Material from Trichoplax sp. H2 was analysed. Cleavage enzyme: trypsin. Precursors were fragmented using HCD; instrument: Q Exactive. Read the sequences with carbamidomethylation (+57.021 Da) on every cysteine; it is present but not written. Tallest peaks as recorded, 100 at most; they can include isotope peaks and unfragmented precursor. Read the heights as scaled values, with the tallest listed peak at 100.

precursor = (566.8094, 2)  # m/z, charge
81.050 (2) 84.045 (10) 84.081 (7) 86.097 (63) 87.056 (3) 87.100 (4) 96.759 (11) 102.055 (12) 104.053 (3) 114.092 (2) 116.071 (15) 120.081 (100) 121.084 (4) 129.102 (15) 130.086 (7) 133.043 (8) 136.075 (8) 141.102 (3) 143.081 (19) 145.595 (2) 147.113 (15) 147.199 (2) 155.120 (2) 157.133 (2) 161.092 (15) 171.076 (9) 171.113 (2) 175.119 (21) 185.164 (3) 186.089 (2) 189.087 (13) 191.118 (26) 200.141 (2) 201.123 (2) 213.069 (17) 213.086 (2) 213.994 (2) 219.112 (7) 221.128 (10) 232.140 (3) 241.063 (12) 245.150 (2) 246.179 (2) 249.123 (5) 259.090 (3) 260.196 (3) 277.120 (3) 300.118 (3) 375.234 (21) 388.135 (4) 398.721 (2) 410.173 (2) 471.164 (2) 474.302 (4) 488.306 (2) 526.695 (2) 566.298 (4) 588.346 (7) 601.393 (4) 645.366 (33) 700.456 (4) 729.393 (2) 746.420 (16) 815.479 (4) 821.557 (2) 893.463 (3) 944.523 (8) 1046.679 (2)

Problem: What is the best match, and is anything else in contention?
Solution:
1. STEDVLDLIK (prob. 0.99)

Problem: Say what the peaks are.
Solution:
147.113 y1
260.196 y2
488.306 y4
601.393 y5
700.456 y6
815.479 y7
944.523 y8
189.087 b2
129.102 y1-H2O
130.086 y1-NH3
171.076 b2-H2O
300.118 b3-H2O
161.092 a2
84.045 immonium E-H2O
84.081 immonium K-NH3
86.097 immonium L/I
102.055 immonium E
87.100 immonium L/I M+1

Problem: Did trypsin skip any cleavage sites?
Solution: None.

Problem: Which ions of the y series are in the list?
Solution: y1, y2, y4, y5, y6, y7 and y8.

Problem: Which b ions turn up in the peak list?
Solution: b2.